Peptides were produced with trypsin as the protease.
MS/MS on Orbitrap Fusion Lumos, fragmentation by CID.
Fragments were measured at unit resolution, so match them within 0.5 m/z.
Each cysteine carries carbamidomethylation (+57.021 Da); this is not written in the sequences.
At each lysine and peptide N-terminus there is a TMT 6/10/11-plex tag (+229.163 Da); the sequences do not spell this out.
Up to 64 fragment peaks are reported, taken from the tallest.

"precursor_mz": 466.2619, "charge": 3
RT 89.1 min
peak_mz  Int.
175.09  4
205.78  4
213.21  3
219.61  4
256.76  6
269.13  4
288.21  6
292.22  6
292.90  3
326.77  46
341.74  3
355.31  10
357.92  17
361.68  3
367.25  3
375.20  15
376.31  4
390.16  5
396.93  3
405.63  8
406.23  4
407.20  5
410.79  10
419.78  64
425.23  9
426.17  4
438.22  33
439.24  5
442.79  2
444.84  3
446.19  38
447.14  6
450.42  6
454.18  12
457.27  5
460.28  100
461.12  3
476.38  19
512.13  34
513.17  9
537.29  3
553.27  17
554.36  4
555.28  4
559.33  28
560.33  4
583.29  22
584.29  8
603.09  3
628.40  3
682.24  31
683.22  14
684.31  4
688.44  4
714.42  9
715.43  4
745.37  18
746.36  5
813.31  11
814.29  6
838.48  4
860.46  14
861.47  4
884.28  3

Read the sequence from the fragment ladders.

Neutral mass 1395.764 Da (precursor m/z 466.2619, 3+).

Here is the y series, read from the C-terminus and starting from water plus a proton (19.018):
y1 175.09: +156.07 = R
y3 375.20: +200.11 = maybe A + E, or L/I + S, or T + V; order not shown
y4 446.19: +70.99 = A
y5 559.33: +113.14 = L/I
y6 688.44: +129.11 = E
y7 745.37: +56.93 = G
y8 860.46: +115.09 = D
The last y ion falls 536.31 short of MH+, which corresponds to maybe C(+57.02) + F, or C(+57.02) + M(+15.99), after taking off the terminal +229.16; order not shown

b fragments, read from the N-terminus, starting with one proton (1.007):
b2 438.22: +437.21 = maybe A + H, after taking off the terminal +229.16; order not shown
b3 537.29: +99.07 = V
b ion 838.48: +301.19 = maybe D + W; order not shown

These singly charged ions give only part of the sequence: [437.21]VDGELA[200.11]R. Any L could be I.

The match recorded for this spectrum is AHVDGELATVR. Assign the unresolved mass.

437.21: (tmt)-AH, 437.259 by calculation
200.11: TV, 200.116 by calculation
The whole peptide comes to 1395.767 Da, against 1395.764 measured.

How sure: secure
Interpreted peaks: 175.09 is y1, 375.20 is y3, 446.19 is y4, 559.33 is y5, 688.44 is y6, 745.37 is y7, 860.46 is y8, 438.22 is b2, 219.61 is b2²⁺, 537.29 is b3, 326.77 is b4²⁺, 355.31 is b5²⁺, 838.48 is b6, 419.78 is b6²⁺, 476.38 is b7²⁺, 512.13 is b8²⁺, 410.79 is b6-H2O²⁺, 553.27 is b9-H2O²⁺, 460.28 is precursor-H2O³⁺, 376.31 is y3+i, 439.24 is b2+i, 447.14 is y4+i, 560.33 is y5+i, 746.36 is y7+i, 861.47 is y8+i